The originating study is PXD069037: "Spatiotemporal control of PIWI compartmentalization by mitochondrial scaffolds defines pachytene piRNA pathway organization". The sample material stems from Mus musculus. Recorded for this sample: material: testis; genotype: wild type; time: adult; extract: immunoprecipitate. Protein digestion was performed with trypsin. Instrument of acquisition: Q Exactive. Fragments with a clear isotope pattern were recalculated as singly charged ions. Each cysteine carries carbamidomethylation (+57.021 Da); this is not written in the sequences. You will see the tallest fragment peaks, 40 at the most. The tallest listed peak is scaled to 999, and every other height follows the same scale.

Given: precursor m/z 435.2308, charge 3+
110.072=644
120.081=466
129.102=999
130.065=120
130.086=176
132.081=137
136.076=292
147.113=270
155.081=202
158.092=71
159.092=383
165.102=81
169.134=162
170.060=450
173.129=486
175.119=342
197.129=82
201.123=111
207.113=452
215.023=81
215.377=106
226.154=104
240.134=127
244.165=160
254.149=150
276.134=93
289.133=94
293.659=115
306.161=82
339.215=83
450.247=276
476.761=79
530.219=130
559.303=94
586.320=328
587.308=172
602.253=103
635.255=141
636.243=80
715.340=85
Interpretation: WFQQKPGTSPK
Assignment confidence: strong
PTMs: none; Molecular formula: C61H90N16O16; Mass error: -1.1 ppm; Intensity explained: 36%; Bond coverage: 4 of 10; Neutral mass: 1302.671 Da; Cleavage: one end was not made by the enzyme; Stretches of unproven order: F2-K5, P6-S9
Peak identities: 120.081 is F immonium, 129.102 is y1-H2O, 130.086 is y1-NH3, 147.113 is y1, 159.092 is W immonium, 226.154 is y2-H2O, 244.165 is y2, 306.161 is a2, 476.761 is y9-H2O++, 559.303 is y10++, 586.320 is y6